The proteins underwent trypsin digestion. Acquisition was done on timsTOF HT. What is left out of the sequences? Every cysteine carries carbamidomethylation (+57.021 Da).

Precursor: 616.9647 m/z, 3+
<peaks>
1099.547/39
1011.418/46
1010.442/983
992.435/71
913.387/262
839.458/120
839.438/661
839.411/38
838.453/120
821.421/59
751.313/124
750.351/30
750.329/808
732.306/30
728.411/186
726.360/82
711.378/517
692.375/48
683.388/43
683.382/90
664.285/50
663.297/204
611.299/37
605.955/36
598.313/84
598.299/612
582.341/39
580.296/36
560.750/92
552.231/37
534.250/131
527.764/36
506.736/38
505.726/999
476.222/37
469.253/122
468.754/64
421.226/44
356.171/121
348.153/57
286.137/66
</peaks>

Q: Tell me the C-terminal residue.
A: R, that is, arginine.

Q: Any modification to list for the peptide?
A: No.

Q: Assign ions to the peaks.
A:
534.250: y4
663.297: y5 +E
750.329: y6 +S
913.387: y7 +Y
1010.442: y8 +P
505.726: y8 2+
356.171: b3 +FHA
469.253: b4 +I
598.299: b5 +E
711.378: b6 +L
839.438: b7 +Q
468.754: b8 2+ +P
1099.547: b9 +Y
732.306: y6-H2O
992.435: y8-H2O
560.750: y9-H2O 2+
580.296: b5-H2O
821.421: b7-H2O
683.388: a6
611.299: precursor-NH3 3+
348.153: PYS internal

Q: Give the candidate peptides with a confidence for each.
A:
1. FHAIELQPYSEEETR | 99%

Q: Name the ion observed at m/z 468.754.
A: m/z 468.754 is identified as b8 2+, representing the first 8 residues (FHAIELQP), charge 2+.

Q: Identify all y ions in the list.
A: y4, y5, y6, y7 and y8.